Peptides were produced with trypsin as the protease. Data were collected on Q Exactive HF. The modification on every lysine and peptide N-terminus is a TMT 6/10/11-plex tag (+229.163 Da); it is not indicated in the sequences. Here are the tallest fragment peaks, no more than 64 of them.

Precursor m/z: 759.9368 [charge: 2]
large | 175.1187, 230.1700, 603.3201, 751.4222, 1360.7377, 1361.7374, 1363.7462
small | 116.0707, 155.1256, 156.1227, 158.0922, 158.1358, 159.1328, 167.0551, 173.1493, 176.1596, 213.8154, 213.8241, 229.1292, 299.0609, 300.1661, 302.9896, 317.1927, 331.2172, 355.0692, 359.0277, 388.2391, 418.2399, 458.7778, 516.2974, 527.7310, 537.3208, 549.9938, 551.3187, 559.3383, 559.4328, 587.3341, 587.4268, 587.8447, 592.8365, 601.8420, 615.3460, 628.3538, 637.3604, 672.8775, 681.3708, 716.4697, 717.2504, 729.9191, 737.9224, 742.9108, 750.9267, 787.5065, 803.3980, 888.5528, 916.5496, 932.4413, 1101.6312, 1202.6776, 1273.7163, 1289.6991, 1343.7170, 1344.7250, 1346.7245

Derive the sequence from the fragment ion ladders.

From precursor m/z 759.9368 and charge 2+, the neutral mass comes to 1517.859 Da.

We read the y series from the C-terminus, starting from water plus a proton (19.018):
y1 175.1187: +156.1009 = R
y3 317.1927: +142.0740 = a gap consistent with A + A
y4 418.2399: +101.0472 = T
y6 603.3201: +185.0802 = a gap that fits A + N, or G + Q (order open)
y8 803.3980: +200.0779 = a gap that fits A + E, or C + P (order open)
y9 932.4413: +129.0433 = E
Interval from the last y ion to the full peptide (MH+): 586.43 = K(+229.16) with the terminal +229.16

b series, N-terminal residue first, counted from a proton (1.007):
b1 587.4268: +586.4195 = K(+229.16) with the terminal +229.16
b2 716.4697: +129.0429 = E
b3 787.5065: +71.0368 = A
b4 916.5496: +129.0431 = E
b6 1101.6312: +185.0816 = a gap that fits A + N, or G + Q (order open)
b7 1202.6776: +101.0464 = T
b8 1273.7163: +71.0387 = A
Between the last b ion and the whole peptide (MH+ - H2O): 227.14 = a gap that fits A + R, or L/I + N, or Q + V (order open)

Given the precursor mass, the b ion at 1273.7163 and the y ion at 175.1187 break bonds that are 71.04 apart: A

Reading, N- to C-terminus: KEAE[185.0816 Da]TAAR (unresolved stretches are given as masses).

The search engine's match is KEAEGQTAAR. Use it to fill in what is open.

185.0816: GQ, 185.080 by calculation
Calculated mass 1517.857 Da; observed 1517.859 Da.

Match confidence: high, 99%
Peak labels:
158.0922 y1-NH3
175.1187 y1
229.1292 y2-NH3
230.1700 tag ion
300.1661 y3-NH3
317.1927 y3
418.2399 y4
551.3187 b6(2+)
559.4328 a1
587.4268 b1
592.8365 b7-H2O(2+)
601.8420 b7(2+)
603.3201 y6
628.3538 b8-H2O(2+)
637.3604 b8(2+)
672.8775 b9(2+)
716.4697 b2
750.9267 prec-H2O(2+)
751.4222 prec-NH3(2+)
787.5065 b3
803.3980 y8
888.5528 a4
916.5496 b4
932.4413 y9
1101.6312 b6
1202.6776 b7
1273.7163 b8